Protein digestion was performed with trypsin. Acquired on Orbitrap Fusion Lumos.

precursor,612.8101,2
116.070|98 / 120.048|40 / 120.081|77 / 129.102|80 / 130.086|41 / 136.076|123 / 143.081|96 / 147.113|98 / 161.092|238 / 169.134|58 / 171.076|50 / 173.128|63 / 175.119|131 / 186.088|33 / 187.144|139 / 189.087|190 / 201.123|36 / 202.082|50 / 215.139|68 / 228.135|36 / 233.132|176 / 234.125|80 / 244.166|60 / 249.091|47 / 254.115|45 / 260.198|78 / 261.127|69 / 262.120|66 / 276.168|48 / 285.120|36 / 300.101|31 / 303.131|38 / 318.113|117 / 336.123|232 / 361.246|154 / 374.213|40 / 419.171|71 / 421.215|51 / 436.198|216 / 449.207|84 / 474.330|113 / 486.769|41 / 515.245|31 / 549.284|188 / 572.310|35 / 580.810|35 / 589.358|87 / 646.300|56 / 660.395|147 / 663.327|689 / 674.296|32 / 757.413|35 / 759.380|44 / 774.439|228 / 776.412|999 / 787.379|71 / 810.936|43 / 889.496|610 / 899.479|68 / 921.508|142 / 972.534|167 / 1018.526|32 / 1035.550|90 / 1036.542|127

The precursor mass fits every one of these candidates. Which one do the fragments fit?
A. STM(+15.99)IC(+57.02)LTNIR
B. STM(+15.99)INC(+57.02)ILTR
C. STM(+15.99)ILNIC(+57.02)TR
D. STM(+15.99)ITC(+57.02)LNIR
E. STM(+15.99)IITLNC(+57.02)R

Result: C, STM(+15.99)ILNIC(+57.02)TR. Count the b and y ions that match: 7 for A, 8 for B, 10 for C, 7 for D and 8 for E.

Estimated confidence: very strong
Explained peaks:
161.092  a2
171.076  b2-H2O
175.119  y1
189.087  b2
228.135  internal LN
233.132  internal M(+15.99)I-CO
249.091  internal TM(+15.99)
261.127  internal M(+15.99)I
276.168  y2
318.113  b3-H2O
336.123  b3
374.213  internal M(+15.99)IL
419.171  y3-NH3
421.215  a4
436.198  y3
449.207  b4
549.284  y4
580.810  p-CH4SO^2
646.300  y5-NH3
663.327  y5
759.380  y6-NH3
776.412  y6
889.496  y7
972.534  y8-CH4SO
1018.526  y8-H2O